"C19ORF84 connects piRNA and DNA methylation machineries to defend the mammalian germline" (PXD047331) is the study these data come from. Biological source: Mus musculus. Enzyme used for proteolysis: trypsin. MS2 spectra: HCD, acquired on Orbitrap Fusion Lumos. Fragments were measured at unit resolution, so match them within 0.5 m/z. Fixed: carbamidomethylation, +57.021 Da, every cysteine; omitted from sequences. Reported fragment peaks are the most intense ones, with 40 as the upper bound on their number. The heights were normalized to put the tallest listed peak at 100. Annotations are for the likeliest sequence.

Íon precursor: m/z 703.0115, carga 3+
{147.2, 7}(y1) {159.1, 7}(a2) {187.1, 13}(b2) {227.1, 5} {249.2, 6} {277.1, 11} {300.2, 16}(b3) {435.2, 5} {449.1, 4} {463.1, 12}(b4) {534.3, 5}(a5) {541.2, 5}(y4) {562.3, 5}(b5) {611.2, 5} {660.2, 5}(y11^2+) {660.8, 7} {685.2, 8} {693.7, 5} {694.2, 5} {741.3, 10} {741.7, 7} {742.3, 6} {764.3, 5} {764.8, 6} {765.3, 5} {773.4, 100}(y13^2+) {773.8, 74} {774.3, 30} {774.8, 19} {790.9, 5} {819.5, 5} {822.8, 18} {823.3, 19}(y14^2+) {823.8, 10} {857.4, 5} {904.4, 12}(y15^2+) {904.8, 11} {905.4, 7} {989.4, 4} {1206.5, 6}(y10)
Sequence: GEIYVPELGM(ox)SFQVQHEK
Reliability: 90%
Chemical formula: C94H143N23O30S
Precursor mass error: +1.6 ppm
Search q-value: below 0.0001
Organism: Mus musculus
Order not shown by the fragments: G1-E2, P6-E7, G9-V14, Q15-E17